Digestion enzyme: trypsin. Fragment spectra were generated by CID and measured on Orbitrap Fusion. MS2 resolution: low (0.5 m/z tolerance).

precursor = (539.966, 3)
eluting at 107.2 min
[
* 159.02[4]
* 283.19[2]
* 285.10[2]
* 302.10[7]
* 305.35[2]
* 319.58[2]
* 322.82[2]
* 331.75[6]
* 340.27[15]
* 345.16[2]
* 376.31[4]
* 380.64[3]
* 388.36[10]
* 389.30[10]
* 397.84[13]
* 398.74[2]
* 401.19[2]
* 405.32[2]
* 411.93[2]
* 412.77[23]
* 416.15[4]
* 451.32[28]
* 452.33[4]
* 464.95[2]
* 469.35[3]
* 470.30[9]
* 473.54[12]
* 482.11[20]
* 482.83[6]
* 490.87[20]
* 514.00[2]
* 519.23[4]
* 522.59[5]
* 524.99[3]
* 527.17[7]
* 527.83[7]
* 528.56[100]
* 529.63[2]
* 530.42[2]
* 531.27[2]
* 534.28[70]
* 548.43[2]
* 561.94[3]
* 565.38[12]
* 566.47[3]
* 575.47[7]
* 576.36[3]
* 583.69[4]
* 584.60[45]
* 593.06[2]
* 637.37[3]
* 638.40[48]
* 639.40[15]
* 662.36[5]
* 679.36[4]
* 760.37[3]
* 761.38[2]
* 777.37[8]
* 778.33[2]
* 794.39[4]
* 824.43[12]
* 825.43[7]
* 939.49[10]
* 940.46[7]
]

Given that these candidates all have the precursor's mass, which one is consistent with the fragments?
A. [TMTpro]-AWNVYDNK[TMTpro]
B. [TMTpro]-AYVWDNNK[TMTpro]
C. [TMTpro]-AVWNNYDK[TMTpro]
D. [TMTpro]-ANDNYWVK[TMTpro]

Answer: B
In terms of matched b and y ions, the counts are 7 for A, 12 for B, 4 for C and 2 for D.

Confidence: confident, 99%
Identified fragments: y1 = 451.32; y2 = 565.38; y3 = 679.36; y3²⁺ = 340.27; y4 = 794.39; y4²⁺ = 397.84; y5²⁺ = 490.87; b1 = 376.31; b3 = 638.40; b4 = 824.43; b4²⁺ = 412.77; b5 = 939.49; b5²⁺ = 470.30; b7²⁺ = 584.60; y3-NH3 = 662.36; y4-NH3 = 777.37; precursor-H2O³⁺ = 534.28; W immonium = 159.02; y1 isotope = 452.33; y2 isotope = 566.47; b3 isotope = 639.40; y4-NH3 isotope = 778.33; b4 isotope = 825.43; b5 isotope = 940.46